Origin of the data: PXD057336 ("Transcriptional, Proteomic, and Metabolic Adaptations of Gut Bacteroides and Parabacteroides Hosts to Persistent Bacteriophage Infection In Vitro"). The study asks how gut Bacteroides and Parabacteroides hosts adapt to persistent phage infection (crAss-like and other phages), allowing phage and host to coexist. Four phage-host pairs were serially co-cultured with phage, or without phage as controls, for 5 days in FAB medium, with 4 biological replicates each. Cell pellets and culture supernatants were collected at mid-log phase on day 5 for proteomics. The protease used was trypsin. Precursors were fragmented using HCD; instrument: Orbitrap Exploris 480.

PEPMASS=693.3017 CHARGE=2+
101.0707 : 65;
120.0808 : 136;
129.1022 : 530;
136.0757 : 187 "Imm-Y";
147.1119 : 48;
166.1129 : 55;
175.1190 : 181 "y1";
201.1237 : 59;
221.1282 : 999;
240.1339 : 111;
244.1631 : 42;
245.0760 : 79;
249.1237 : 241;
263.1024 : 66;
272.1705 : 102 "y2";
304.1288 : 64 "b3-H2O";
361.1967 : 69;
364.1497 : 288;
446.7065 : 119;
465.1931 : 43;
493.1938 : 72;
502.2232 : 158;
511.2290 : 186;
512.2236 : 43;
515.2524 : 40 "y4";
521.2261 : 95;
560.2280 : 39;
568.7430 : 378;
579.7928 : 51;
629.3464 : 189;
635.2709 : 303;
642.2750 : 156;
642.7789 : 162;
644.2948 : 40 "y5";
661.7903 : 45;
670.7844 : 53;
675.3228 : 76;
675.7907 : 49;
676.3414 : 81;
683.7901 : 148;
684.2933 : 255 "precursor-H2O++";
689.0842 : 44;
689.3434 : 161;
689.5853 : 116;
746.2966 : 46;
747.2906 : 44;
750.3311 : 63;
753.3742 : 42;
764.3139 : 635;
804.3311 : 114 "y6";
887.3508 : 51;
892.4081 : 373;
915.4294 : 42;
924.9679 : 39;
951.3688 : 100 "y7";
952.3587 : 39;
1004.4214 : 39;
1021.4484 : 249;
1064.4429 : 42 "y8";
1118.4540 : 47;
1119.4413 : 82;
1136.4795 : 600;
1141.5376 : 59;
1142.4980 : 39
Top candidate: ASYLM[+15.9949]C[+57.0215]ENEPR (confidence 90%)
Modified residues: oxidation on M5 and carbamidomethylation on C6
Formula: C56H88N16O21S2
Error: +9.9 ppm
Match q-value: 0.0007